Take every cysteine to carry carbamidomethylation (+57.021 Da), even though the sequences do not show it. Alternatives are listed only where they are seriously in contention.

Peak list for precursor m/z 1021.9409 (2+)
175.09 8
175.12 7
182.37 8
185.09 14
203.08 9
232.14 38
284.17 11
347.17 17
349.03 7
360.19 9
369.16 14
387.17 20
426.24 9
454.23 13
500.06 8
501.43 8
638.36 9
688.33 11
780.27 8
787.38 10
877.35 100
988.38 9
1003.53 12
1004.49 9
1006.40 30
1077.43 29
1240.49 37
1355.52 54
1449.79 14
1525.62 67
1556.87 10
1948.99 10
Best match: AMTTLGIDYAEPSCADDGR
Match probability: 0.99
Also possible: nothing close
Explained intensity: 71%
From protein: Guanine nucleotide-binding protein G(t) subunit alpha-2 (GNAT2, P19087)
Position in protein: 87-105
Taxon: Homo sapiens
Stretches of unproven order: A1-M2, T3-L5, G6-I7, P12-D16
Assignments: y1 (175.12) | y2 (232.14) | y3 (347.17) | y8 (877.35) | y9 (1006.40) | y10 (1077.43) | y11 (1240.49) | y12 (1355.52) | y14 (1525.62) | b2 (203.08) | y9-H2O (988.38) | b4-H2O (387.17) | a2 (175.09) | int PS (185.09)

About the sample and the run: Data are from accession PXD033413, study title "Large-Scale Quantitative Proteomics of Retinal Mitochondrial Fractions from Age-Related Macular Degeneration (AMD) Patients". The sample comes from Homo sapiens. Experimental condition: material: retinal pigment epithelium, organelle-enriched fraction; clinical group: no AMD (Minnesota Grading System stage 1). Digestion was done with trypsin. Acquisition instrument: Orbitrap Fusion Lumos.